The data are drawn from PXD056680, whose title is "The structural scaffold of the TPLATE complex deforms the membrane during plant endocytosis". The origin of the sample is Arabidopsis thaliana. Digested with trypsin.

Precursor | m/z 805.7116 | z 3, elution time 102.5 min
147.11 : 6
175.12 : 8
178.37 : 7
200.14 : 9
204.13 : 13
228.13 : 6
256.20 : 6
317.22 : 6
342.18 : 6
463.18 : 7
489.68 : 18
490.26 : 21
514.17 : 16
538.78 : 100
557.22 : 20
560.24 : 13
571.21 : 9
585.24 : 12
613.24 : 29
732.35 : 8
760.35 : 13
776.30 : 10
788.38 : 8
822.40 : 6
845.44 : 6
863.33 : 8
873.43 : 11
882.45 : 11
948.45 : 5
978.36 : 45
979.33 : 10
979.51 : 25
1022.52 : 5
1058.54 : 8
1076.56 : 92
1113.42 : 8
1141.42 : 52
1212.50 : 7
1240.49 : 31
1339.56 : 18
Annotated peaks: 147.11 is y1 +K, 204.13 is y2 +G, 317.22 is y3 +L, 882.45 is y8, 979.51 is y9 +P, 490.26 is y9 2+, 1076.56 is y10 +P, 538.78 is y10 2+, 514.17 is b4, 613.24 is b5 +V, 776.30 is b6 +Y, 863.33 is b7 +S, 978.36 is b8 +D, 489.68 is b8 2+, 1141.42 is b9 +Y, 571.21 is b9 2+, 1240.49 is b10 +V, 1339.56 is b11 +V, 1058.54 is y10-H2O, 585.24 is a5, 1113.42 is a9, 1212.50 is a10, 463.18 is int PSYD, 560.24 is int PPSYD
Call: (carb)-MDSHVYSDYVVPPSYDSLLGK (leaning)
Neutral mass: 2414.113 Da